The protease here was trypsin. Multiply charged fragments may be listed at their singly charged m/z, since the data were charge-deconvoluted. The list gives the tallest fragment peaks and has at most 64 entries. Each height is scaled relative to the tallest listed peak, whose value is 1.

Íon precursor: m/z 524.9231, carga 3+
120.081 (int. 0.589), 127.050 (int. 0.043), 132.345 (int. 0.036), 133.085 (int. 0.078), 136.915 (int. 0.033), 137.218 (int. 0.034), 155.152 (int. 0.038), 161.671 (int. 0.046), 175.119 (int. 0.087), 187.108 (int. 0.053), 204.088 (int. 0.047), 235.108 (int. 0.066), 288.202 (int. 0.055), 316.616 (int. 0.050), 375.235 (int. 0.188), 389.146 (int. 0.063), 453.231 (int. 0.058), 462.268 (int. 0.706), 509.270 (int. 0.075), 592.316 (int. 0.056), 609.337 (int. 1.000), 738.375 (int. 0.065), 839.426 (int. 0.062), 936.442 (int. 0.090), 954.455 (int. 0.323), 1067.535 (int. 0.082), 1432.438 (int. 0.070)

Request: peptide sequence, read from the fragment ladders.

Charge 3+ and m/z 524.9231 put the neutral mass of the precursor at 1571.747 Da.

With water plus a proton (19.018) as the starting point, the y ladder from the C-terminus reads:
y1 175.119: +156.101 = R
y2 288.202: +113.083 = L/I
y3 375.235: +87.033 = S
y4 462.268: +87.033 = S
y5 609.337: +147.069 = F
y6 738.375: +129.038 = E
y7 839.426: +101.051 = T
y8 954.455: +115.029 = D
y9 1067.535: +113.080 = L/I
Remainder from the last y ion to MH+: 505.22 = an unassigned stretch

What the steps support is [505.22]LDTEFSSLR; they leave the rest open. Mass does not tell L from I, so L stands for either.

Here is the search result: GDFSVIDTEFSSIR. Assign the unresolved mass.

The gap of 505.22 is GDFSV, calculated 505.217.
The whole peptide comes to 1571.747 Da, against 1571.747 measured.

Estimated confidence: confident
Peaks accounted for:
y(5): 609.337
y(4): 462.268
imm F: 120.081
y(8): 954.455
y(3): 375.235
y(8)-18: 936.442
y(1): 175.119
y(9): 1067.535
internal FS: 235.108
y(6): 738.375
b(4)-18: 389.146
y(7): 839.426
y(5)-17: 592.316
y(2): 288.202
internal SV: 187.108